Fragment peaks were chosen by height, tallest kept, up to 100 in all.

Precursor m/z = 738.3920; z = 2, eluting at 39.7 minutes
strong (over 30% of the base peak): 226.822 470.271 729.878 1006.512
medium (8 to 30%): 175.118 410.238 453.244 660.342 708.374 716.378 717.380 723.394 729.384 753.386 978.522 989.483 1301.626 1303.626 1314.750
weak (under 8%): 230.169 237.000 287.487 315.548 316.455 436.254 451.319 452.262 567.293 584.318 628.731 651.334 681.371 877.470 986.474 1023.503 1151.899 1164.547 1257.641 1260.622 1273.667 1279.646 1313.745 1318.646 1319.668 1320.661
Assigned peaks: 175.118: y1 +R; 470.271: y4 +PPT; 753.386: y7 +PGE; 436.254: b1 +[+304.2071]-M; 567.293: b2 +M; 723.394: b3 +R; 877.470: b5 +PG; 1006.512: b6 +E; 651.334: b9^2+ +PPT; 452.262: y4-H2O; 453.244: y4-NH3; 1023.503: y9-NH3; 989.483: b6-NH3; 978.522: a6; 729.384: parent-H2O^2+; 729.878: parent-NH3^2+
Match: [+304.2071]-MMRPGEPPTR
Assignment confidence: 0.99
Other contenders: n/a
Molecular formula: C56[13C]7H107N17[15N]2O17S2
Calculated monoisotopic mass: 1474.7709 Da
Mass error: -1.0 ppm
Matched intensity: 59%
Cleavages seen: 6 of 9
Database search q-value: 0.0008

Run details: The enzyme used for digestion was trypsin. The spectra were recorded on Orbitrap Fusion Lumos.